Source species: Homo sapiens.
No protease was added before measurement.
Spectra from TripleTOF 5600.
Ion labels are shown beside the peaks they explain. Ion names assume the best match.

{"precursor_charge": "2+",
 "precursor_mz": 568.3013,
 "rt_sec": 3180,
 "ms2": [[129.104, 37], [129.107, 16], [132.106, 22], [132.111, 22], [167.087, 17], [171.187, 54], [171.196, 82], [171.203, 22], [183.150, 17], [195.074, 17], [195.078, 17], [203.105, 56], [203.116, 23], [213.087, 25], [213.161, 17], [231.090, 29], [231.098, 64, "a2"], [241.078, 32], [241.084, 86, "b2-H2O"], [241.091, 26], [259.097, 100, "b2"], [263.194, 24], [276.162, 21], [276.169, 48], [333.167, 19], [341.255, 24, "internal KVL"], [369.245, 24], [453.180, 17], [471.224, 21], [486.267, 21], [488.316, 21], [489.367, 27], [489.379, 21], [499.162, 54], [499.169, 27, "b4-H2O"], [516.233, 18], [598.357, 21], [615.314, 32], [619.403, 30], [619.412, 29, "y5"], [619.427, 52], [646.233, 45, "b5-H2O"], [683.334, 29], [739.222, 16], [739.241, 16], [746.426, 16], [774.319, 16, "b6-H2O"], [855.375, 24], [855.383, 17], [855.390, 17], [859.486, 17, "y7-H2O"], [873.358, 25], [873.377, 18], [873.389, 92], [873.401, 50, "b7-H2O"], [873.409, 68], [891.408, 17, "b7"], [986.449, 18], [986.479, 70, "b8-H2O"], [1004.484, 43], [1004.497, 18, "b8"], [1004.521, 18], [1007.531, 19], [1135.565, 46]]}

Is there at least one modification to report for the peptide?
No reportable modification.

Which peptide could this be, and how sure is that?
EEEEFKVLL
Probability correct: 99%